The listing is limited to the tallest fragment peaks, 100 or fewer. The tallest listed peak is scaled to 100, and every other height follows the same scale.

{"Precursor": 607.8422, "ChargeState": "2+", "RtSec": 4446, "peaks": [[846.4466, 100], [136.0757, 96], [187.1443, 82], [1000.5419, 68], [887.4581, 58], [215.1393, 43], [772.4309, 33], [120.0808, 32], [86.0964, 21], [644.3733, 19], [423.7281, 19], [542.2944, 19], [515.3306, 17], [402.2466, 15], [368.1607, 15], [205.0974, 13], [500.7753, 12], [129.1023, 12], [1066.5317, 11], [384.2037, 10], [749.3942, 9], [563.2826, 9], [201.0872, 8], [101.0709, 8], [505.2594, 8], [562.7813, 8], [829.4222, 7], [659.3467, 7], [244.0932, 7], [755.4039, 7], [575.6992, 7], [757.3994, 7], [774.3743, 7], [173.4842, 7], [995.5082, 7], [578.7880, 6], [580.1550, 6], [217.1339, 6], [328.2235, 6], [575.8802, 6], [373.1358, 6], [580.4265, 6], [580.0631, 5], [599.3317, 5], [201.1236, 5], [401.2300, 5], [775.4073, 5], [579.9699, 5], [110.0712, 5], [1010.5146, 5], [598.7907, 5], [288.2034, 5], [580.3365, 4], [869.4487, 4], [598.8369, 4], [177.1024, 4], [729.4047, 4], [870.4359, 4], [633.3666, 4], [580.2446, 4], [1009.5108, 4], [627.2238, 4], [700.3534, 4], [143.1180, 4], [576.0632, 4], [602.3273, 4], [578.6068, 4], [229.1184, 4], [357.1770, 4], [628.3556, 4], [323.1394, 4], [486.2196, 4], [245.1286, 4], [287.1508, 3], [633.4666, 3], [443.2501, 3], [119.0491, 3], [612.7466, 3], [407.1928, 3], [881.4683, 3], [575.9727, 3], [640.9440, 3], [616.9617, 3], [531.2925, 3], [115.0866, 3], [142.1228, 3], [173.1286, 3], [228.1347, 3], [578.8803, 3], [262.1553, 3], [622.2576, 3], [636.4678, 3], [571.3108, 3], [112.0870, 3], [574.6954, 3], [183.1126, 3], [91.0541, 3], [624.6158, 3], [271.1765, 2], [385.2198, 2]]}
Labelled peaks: 86.10 -> L/I immonium, 101.07 -> Q immonium, 112.09 -> R-NH3 immonium, 187.14 -> a2, 201.12 -> LD-CO internal, 215.14 -> b2, 228.13 -> IN internal, 229.12 -> LD internal, 244.09 -> DQ internal, 271.18 -> y2-NH3, 288.20 -> y2, 328.22 -> b3, 357.18 -> LDQ internal, 373.14 -> DQE internal, 385.22 -> y3-NH3, 402.25 -> y3, 443.25 -> b4, 486.22 -> LDQE internal, 500.78 -> y8^2, 515.33 -> y4, 542.29 -> b9^2, 571.31 -> b5, 598.84 -> precursor-H2O^2, 599.33 -> precursor-NH3^2, 644.37 -> y5, 700.35 -> b6, 755.40 -> y6-NH3, 772.43 -> y6, 869.45 -> y7-H2O, 870.44 -> y7-NH3, 887.46 -> y7, 1000.54 -> y8
Plausible peptides:
1. TLLDQEINRL (0.99)
PTMs: none; Precursor mass error: +2.6 ppm; Share of listed intensity explained: 45%; Bonds covered: 8 of 9; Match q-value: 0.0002; Source protein: DENN domain-containing protein 4C (DENND4C, Q5VZ89); Species: Homo sapiens; Stretches of unproven order: T1-L2
Probably mixed in: FGYPFRLNEA (2+), giving 205.10 -> b2, 368.16 -> b3, 602.33 -> y5, 749.39 -> y6, 846.45 -> y7, 881.47 -> b7, 995.51 -> b8, 1009.51 -> y8, 1066.53 -> y9

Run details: Source species: Homo sapiens. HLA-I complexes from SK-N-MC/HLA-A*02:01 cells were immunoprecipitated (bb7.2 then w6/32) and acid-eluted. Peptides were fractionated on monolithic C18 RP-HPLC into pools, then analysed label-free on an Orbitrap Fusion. Was there a digestion step? No, the peptides were measured without protease treatment. The measurements used Orbitrap Fusion as the mass spectrometer and HCD for fragmentation.